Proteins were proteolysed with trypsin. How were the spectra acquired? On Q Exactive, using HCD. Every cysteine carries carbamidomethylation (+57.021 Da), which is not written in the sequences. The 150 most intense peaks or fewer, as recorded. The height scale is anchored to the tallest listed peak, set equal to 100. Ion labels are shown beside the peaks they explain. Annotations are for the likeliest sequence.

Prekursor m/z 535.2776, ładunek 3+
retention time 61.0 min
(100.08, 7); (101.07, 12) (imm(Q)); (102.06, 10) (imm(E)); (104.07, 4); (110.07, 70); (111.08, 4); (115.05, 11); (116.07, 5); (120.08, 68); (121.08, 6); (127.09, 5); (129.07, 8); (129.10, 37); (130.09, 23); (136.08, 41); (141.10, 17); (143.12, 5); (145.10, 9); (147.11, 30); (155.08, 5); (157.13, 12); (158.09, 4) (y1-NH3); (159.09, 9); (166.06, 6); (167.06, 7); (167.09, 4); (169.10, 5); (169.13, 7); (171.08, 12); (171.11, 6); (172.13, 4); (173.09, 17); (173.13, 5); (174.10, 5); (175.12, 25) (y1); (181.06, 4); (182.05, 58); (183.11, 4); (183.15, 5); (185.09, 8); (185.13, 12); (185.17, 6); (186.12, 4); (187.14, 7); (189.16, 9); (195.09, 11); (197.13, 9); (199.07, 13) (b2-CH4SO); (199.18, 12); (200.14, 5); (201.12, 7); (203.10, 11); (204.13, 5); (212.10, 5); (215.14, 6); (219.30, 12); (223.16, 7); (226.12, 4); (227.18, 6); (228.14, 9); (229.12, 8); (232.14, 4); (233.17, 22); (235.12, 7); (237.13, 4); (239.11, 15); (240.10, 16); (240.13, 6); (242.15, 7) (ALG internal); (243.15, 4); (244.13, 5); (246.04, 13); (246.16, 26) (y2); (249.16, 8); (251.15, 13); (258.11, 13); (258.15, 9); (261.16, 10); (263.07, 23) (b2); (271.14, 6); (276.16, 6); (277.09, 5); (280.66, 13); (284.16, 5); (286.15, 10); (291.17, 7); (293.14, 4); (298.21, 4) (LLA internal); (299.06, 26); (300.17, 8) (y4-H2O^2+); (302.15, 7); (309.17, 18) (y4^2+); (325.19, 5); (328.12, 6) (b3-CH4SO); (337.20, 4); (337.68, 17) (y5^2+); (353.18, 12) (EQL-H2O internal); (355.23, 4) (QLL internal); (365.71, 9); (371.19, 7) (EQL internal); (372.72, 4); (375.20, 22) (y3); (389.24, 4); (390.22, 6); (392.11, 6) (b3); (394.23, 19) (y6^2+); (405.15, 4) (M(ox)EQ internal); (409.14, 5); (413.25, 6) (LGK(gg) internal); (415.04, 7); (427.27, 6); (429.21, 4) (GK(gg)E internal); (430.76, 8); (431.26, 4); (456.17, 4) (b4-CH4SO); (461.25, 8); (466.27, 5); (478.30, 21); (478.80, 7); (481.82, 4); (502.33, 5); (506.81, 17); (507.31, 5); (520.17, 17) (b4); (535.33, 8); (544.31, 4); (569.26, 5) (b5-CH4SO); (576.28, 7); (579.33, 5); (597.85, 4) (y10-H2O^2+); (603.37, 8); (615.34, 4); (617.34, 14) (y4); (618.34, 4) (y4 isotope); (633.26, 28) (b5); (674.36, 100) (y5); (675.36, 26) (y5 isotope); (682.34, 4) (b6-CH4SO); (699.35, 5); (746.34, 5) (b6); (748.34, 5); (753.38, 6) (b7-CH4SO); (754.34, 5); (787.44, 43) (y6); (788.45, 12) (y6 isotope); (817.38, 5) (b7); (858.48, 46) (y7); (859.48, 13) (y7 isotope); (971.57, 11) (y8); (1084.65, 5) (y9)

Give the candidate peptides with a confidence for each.
DM(ox)EQLLALGK(gg)EAR
Confidence: 99%
Close rivals: -

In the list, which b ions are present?
b2, b3, b4, b5, b6 and b7.

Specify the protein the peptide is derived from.
ATP-dependent DNA helicase DDX11 (DDX11, Q96FC9), residues 336 to 348; number of other genes with the same peptide: 2.